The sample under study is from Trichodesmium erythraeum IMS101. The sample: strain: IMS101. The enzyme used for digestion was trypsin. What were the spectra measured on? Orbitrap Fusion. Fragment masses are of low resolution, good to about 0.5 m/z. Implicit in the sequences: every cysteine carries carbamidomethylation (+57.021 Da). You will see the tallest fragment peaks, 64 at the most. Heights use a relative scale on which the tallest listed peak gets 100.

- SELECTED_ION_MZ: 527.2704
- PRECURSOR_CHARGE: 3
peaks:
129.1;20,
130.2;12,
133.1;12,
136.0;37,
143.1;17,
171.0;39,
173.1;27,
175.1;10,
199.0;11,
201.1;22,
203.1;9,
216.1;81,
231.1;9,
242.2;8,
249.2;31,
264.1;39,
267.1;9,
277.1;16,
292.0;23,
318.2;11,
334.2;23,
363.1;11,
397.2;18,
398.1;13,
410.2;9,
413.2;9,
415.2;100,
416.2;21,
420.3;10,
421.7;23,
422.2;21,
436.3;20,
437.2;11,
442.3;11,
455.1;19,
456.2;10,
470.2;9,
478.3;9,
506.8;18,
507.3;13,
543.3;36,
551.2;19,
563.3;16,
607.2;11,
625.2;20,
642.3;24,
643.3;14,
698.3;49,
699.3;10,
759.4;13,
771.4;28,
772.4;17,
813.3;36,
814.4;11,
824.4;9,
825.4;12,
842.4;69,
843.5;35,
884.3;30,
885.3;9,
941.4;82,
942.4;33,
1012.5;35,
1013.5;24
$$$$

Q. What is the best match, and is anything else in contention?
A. CMYLGIAEVKPGNK (0.99)

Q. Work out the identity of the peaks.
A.
mz,ion
133.1,a(1)
136.0,Y immonium
264.1,a(2)
292.0,b(2)
318.2,y(3)
397.2,y(4)-H2O
415.2,y(4)
416.2,y(4)+i
421.7,y(8)(2+)
455.1,b(3)
478.3,y(9)(2+)
506.8,y(10)(2+)
543.3,y(5)
563.3,y(11)(2+)
607.2,b(5)-H2O
625.2,b(5)
642.3,y(6)
771.4,y(7)
772.4,y(7)+i
842.4,y(8)
843.5,y(8)+i
1012.5,y(10)
1013.5,y(10)+i

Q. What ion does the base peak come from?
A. You are looking at y(4) at m/z 415.2, which corresponds to the last 4 residues (PGNK), charge 1+.

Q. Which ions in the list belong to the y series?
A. y3, y4, y5, y6, y7, y8, y9, y10 and y11.

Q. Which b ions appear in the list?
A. b2, b3 and b5.